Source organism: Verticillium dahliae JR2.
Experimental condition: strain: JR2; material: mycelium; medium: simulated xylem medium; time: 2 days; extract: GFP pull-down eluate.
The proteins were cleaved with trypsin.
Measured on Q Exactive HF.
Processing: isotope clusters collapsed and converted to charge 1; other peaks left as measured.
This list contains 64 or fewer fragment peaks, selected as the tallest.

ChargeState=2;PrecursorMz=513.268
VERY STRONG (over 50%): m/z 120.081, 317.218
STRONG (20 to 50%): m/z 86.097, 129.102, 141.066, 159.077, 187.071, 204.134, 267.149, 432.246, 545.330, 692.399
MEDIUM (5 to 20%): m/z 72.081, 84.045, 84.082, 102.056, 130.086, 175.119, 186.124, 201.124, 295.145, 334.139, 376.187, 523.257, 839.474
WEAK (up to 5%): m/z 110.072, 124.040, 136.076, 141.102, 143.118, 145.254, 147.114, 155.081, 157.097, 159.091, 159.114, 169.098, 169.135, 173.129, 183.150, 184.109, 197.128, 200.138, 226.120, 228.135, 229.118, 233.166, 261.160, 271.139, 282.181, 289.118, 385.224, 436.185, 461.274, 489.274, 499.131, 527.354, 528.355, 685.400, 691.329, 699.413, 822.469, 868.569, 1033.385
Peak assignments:
84.05 → imm E-H2O
86.10 → imm L/I
102.06 → imm E
120.08 → imm F
159.08 → a2
186.12 → y1-H2O
187.07 → b2
201.12 → int(ID-CO)
204.13 → y1
229.12 → int(ID)
233.17 → int(FI-CO)
261.16 → int(FI)
267.15 → int(FF-CO)
295.15 → int(FF)
317.22 → y2
334.14 → b3
376.19 → int(FID)
432.25 → y3
489.27 → int(FIDI)
523.26 → int(FFID)
545.33 → y4
692.40 → y5
839.47 → y6
Proposed peptides: {"GEFFIDIK(+57.02)": 0.40}
Observed mass: 1024.521 Da